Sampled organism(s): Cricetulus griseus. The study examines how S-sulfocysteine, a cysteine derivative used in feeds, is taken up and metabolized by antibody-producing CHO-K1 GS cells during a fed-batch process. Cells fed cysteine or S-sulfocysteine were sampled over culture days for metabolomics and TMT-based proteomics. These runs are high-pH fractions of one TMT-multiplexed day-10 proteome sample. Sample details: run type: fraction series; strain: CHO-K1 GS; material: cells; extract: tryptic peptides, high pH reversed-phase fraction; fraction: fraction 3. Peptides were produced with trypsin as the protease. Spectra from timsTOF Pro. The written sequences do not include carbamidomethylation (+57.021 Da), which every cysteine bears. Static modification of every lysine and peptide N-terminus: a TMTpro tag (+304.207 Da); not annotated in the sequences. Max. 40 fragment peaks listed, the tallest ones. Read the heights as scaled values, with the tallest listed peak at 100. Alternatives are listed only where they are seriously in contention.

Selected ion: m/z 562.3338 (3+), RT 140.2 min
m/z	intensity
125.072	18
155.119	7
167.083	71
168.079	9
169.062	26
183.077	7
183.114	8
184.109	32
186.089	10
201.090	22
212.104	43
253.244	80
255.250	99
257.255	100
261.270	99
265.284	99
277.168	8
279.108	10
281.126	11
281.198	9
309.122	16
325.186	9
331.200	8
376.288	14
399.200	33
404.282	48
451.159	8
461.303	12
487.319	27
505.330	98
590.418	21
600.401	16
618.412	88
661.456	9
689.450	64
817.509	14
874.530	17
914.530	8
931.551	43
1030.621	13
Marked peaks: 331.200 = y3 +IQA, 404.282 = b1 +V, 505.330 = b2 +T, 618.412 = b3 +I, 689.450 = b4 +A, 817.509 = b5 +Q, 874.530 = b6 +G, 931.551 = b7 +G, 1030.621 = b8 +V, 487.319 = b2-H2O, 600.401 = b3-H2O, 914.530 = b7-NH3, 376.288 = a1, 590.418 = a3, 661.456 = a4, 325.186 = internal-LPN
Putative peptide: VTIAQGGVLPNIQA
Estimated confidence: high, 99%
Lower-ranked matches: none
Formula: C69[13C]7H130N18[15N]2O22
Explained intensity: 37%
Peptide ends: one end was not made by the enzyme